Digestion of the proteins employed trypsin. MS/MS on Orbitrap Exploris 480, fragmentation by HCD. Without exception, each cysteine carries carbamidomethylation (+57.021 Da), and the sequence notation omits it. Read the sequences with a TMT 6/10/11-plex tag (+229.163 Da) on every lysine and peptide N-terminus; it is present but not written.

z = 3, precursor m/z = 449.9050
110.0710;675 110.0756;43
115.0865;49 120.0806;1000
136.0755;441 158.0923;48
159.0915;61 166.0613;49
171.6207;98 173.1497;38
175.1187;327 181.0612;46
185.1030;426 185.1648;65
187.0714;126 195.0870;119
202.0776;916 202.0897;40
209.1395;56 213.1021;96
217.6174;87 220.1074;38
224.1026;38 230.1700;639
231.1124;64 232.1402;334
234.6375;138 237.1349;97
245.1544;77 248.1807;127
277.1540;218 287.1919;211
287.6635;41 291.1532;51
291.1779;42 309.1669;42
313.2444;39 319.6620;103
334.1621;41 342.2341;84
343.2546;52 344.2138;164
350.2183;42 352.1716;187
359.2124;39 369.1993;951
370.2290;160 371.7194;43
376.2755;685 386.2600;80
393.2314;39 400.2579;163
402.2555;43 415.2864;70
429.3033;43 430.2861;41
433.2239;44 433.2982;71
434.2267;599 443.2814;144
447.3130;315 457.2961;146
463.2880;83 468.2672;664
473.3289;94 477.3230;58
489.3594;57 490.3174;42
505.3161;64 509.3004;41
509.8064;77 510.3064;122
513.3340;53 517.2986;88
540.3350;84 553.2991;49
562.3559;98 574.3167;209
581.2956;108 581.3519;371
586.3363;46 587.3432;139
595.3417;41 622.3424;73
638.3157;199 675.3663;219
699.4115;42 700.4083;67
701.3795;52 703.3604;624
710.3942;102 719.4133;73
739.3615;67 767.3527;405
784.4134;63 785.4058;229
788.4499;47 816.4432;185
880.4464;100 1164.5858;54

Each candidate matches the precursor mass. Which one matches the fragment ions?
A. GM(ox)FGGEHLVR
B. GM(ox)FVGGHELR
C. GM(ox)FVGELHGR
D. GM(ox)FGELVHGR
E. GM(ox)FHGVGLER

D: GM(ox)FGELVHGR. Matched b and y ions: 6 for A, 4 for B, 7 for C, 15 for D and 4 for E.

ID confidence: very high, 99%
Ion assignments:
175.1187 → y1
232.1402 → y2
369.1993 → y3
185.1030 → y3^2
468.2672 → y4
234.6375 → y4^2
581.3519 → y5
291.1779 → y5^2
710.3942 → y6
287.1919 → b1
434.2267 → b2
581.2956 → b3
638.3157 → b4
767.3527 → b5
880.4464 → b6
158.0923 → y1-17
352.1716 → y3-17
370.2290 → b2-64
517.2986 → b3-64
574.3167 → b4-64
703.3604 → b5-64
816.4432 → b6-64
553.2991 → a3
739.3615 → a5
187.0714 → int. GE
195.0870 → int. HG
209.1395 → int. VH-28
237.1349 → int. VH
350.2183 → int. LVH
110.0710 → imm(H)
120.0806 → imm(F)
230.1700 → tag ion